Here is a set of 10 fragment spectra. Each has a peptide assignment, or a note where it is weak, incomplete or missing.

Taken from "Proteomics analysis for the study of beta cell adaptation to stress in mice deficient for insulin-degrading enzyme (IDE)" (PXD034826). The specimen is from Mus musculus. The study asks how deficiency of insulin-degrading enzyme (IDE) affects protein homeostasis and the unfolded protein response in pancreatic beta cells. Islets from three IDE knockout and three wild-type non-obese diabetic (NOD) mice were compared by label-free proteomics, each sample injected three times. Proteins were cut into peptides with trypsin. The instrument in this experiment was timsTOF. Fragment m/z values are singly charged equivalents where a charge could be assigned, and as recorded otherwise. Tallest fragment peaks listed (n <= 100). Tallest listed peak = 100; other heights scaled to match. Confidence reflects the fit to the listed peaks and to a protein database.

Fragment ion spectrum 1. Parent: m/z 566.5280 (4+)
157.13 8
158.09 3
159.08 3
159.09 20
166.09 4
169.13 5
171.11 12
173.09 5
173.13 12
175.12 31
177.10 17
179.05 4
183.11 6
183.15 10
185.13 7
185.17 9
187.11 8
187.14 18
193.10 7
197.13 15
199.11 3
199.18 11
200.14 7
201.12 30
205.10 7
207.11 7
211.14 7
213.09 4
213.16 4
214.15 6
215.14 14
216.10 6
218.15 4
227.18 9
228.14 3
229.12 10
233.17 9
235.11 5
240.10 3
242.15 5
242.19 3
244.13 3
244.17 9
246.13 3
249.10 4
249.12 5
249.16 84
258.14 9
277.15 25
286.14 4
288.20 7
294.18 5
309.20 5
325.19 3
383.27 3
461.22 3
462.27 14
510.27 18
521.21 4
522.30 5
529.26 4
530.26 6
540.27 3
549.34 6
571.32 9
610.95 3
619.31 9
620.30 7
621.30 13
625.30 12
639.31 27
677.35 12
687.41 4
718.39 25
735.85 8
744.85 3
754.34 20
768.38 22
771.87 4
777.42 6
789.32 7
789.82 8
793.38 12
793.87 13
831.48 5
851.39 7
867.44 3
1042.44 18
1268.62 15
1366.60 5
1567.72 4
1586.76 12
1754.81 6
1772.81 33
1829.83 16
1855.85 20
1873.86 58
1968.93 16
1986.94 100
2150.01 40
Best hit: unidentified
Neutral mass: 2262.083 Da

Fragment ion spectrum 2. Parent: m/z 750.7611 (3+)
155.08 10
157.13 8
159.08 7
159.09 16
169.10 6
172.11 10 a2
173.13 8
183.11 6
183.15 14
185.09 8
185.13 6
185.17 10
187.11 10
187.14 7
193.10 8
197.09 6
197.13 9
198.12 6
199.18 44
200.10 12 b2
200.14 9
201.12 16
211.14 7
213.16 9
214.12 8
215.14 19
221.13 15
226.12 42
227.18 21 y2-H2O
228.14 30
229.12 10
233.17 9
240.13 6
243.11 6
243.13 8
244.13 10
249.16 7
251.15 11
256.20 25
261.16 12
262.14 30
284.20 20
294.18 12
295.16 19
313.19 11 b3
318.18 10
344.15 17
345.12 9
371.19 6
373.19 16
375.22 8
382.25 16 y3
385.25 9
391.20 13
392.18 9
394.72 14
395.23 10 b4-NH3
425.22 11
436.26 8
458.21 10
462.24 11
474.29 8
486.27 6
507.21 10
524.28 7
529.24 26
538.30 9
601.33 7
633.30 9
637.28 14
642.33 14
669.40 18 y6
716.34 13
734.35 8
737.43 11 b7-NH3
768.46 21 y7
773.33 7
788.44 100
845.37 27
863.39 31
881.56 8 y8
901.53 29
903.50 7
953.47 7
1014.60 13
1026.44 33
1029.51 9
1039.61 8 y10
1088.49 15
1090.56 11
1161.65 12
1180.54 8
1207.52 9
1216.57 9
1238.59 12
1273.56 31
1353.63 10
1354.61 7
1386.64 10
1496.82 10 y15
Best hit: QAIVDKVPSVSSSALVSSLHLL (confidence 90%)
Chemical formula: C100H172N26O32
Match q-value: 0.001
From protein: Coatomer subunit gamma-1 (Copg1, Q9QZE5)
Residues: 146-167
Organism: Mus musculus
Neutral mass: 2249.261 Da

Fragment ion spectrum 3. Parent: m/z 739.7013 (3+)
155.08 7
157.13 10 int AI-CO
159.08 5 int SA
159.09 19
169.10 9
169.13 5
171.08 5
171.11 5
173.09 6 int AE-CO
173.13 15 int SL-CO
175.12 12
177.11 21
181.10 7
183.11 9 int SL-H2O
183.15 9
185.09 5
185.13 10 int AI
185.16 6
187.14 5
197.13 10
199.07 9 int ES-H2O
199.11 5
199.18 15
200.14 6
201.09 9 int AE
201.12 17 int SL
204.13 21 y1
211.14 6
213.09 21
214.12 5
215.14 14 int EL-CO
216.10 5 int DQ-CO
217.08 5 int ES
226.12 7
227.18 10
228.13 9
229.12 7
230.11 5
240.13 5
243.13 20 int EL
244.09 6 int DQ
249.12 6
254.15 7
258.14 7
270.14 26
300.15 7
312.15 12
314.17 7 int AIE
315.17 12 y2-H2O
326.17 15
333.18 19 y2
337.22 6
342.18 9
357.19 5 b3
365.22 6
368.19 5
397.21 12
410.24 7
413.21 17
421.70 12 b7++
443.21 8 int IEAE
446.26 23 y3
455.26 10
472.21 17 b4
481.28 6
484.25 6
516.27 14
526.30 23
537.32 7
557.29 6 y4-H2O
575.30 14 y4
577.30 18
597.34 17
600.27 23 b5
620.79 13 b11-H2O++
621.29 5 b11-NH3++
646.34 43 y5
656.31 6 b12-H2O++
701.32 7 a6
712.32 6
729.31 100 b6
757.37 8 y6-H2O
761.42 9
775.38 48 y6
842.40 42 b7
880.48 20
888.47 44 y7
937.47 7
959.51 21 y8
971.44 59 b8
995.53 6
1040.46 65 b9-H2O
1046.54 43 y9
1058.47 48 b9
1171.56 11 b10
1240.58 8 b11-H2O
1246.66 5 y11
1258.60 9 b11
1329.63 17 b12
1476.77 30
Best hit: RAEDQELESLSAIEAELEK(cam) (confidence 65%); else RAEDQELESLSAIEAELE(cam)K (confidence 10%); else other (confidence 25%)
Same sequence; the site is what is uncertain.
Neutral mass: 2216.082 Da

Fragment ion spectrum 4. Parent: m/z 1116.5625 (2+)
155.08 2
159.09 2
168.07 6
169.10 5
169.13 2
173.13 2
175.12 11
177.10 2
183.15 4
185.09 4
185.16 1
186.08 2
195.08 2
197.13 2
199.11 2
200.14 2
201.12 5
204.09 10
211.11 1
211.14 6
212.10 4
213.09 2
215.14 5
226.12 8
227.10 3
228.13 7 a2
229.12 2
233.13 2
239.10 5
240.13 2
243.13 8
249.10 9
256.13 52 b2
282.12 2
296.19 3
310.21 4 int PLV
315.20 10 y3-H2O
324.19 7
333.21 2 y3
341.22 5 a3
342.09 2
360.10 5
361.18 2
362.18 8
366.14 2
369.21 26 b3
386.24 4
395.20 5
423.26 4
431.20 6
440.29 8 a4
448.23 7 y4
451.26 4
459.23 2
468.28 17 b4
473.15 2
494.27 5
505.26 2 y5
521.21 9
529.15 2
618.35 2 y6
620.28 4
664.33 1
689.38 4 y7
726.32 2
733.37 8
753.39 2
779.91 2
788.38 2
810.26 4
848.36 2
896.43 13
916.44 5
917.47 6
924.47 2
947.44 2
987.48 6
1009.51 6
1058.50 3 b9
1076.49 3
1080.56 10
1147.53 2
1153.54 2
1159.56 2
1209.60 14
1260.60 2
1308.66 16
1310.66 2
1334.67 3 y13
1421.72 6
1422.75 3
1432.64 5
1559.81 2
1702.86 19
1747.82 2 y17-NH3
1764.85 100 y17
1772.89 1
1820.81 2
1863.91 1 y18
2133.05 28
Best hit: (cam)-TPLVPGFEC(cam)SGIVEALGDSVK (confidence 70%); else other (confidence 30%)
Neutral mass: 2231.110 Da

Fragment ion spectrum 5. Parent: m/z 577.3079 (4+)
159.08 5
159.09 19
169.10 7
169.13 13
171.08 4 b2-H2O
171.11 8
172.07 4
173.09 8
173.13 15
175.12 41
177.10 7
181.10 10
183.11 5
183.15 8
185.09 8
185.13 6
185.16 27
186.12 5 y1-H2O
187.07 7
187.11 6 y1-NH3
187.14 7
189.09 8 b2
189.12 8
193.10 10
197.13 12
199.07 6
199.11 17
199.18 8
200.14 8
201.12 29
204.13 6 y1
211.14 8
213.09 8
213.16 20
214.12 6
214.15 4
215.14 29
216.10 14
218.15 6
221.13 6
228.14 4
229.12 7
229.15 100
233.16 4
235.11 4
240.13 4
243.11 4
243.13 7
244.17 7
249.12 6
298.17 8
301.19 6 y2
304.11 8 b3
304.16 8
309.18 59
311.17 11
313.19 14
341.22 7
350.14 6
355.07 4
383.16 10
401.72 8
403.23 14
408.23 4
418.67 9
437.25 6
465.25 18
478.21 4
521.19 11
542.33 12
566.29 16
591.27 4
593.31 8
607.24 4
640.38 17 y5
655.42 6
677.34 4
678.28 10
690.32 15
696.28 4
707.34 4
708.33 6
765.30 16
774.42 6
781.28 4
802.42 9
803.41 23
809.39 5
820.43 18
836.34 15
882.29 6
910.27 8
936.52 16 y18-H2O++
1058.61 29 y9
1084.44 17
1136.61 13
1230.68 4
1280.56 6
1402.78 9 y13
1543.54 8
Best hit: TSDIFGSPVTATAPLAHPNKPK(cam) (confidence 25%); else TSDIFGSPVTATAPLAHPNK(cam)PK (confidence 10%); else other (confidence 65%)
Same sequence; the site is what is uncertain.
Neutral mass: 2305.202 Da

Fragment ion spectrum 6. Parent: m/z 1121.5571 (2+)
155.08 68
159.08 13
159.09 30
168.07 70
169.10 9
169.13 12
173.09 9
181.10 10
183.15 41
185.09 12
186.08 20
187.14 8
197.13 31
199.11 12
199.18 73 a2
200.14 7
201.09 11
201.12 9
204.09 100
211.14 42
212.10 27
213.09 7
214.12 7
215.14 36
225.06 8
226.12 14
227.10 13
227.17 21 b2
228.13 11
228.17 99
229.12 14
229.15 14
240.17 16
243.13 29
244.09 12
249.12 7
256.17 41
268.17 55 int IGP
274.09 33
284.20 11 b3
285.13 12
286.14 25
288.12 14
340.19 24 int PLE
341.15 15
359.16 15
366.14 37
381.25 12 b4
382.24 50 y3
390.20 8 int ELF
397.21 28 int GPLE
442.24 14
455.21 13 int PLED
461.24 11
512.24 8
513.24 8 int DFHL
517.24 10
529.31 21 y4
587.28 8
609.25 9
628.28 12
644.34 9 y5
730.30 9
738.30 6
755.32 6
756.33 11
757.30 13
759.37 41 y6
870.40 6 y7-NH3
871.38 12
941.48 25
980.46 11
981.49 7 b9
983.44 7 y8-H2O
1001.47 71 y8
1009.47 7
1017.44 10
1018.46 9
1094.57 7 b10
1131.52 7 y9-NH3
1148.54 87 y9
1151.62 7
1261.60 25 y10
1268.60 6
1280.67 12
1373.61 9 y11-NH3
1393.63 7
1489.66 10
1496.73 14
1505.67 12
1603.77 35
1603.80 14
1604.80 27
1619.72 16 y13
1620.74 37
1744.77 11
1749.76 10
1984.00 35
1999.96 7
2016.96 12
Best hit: IIGPLEDNELFNQDDFHLL (confidence 99%)
Chemical formula: C102H152N24O33
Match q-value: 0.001
From protein: UDP-glucose:glycoprotein glucosyltransferase 1 (Uggt1, Q6P5E4)
Residues: 899-917
Organism: Mus musculus
Neutral mass: 2241.100 Da

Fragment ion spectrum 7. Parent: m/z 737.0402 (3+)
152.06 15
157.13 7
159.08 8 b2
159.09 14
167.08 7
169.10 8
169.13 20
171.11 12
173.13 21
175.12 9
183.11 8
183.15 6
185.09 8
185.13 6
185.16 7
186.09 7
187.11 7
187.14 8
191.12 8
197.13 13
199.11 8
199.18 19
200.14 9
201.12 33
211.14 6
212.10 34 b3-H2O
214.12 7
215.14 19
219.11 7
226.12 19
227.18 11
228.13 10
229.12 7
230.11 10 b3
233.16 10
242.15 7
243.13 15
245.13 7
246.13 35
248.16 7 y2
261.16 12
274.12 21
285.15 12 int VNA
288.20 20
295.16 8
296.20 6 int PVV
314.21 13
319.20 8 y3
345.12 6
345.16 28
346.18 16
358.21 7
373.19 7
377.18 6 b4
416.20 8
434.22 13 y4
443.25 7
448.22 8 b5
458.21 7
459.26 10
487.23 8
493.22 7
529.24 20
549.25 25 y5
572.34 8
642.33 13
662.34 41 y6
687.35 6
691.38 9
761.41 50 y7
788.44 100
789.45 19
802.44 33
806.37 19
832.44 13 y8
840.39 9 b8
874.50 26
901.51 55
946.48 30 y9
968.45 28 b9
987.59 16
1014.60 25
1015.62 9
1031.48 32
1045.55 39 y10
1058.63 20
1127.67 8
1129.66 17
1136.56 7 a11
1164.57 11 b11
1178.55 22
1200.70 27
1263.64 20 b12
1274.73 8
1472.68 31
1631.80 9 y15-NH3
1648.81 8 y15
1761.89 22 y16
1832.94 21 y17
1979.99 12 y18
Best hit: ASAFALQEQPVVNAVIDDATK + a sodium ion in place of a proton (+21.982 Da) (site open) (confidence 90%)
From protein: Dihydrolipoyllysine-residue succinyltransferase component of 2-oxoglutarate dehydrogenase complex, mitochondrial (Dlst, Q9D2G2)
Residues: 288-308
Organism: Mus musculus
Neutral mass: 2208.099 Da

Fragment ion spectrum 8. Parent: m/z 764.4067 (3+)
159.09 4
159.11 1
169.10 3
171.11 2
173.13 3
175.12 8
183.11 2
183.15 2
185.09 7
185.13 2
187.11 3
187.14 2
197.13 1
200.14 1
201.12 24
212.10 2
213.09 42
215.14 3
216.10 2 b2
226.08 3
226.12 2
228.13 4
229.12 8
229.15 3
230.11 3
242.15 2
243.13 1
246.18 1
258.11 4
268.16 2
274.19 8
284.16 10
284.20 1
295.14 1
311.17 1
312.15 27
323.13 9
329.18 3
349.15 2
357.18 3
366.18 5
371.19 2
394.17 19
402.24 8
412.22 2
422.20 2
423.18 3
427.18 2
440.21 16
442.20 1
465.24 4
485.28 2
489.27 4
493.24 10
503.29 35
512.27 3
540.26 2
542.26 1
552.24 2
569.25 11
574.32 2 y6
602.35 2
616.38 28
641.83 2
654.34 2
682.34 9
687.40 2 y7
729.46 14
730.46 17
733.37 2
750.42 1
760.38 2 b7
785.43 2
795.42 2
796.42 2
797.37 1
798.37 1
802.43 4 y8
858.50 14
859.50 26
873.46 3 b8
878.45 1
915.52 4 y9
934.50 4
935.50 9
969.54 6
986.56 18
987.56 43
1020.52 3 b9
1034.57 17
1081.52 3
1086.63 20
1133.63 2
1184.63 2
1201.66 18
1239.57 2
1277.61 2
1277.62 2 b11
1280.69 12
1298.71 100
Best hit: SQGSRPFIFQEVIDLGGEAIK (confidence 75%); else other (confidence 25%)
Neutral mass: 2290.198 Da

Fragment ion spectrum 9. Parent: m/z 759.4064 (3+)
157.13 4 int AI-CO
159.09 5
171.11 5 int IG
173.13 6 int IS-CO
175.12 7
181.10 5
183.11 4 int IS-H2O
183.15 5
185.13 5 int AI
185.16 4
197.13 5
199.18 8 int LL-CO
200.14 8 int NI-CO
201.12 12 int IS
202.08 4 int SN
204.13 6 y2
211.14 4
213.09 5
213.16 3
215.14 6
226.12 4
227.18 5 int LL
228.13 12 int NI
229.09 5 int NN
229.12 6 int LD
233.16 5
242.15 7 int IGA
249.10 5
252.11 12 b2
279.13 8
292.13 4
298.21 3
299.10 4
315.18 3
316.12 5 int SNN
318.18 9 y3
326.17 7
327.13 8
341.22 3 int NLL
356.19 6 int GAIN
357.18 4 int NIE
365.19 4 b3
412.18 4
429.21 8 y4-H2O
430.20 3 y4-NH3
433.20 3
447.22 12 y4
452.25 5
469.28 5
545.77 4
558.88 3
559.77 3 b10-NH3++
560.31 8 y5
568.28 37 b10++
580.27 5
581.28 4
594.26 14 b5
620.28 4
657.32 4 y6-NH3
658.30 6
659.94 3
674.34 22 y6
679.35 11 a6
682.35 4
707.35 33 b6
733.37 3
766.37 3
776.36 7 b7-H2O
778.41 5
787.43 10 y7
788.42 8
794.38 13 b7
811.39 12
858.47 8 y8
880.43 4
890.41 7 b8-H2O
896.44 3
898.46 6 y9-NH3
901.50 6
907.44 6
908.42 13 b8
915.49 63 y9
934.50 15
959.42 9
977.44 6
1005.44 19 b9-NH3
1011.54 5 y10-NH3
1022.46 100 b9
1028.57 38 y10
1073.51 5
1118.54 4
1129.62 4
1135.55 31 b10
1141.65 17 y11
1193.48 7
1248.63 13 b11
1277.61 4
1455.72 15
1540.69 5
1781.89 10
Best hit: (cam)-GHLDNISNNLLIGAINIENGK (confidence 45%); else GH(cam)LDNISNNLLIGAINIENGK (confidence 30%); else other (confidence 25%)
Same sequence; the site is what is uncertain.
Neutral mass: 2275.197 Da

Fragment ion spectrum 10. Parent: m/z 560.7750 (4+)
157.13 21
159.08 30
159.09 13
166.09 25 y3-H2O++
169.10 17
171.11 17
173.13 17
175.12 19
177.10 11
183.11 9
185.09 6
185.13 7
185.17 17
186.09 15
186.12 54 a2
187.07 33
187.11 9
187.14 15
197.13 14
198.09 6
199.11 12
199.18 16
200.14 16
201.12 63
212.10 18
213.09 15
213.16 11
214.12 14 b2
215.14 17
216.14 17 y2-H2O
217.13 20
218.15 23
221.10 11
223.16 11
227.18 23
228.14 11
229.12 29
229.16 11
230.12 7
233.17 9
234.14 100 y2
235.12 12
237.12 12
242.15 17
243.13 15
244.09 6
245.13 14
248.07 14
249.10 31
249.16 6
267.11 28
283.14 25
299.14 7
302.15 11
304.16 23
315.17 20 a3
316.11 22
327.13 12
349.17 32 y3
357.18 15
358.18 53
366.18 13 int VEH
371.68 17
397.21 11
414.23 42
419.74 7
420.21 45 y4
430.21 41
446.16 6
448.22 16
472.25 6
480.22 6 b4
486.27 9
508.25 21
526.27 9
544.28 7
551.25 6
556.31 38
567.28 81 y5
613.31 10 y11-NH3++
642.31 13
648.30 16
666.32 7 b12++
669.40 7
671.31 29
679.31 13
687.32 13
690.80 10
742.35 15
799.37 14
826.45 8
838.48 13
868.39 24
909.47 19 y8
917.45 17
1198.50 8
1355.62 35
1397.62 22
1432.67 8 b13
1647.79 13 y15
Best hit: NVEHLSASC(cam)PHVTLQFADSK (confidence 90%)
Chemical formula: C96H150N28O32S
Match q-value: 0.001
From protein: Staphylococcal nuclease domain-containing protein 1 (Snd1, Q78PY7)
Residues: 829-848
Organism: Mus musculus
Neutral mass: 2239.071 Da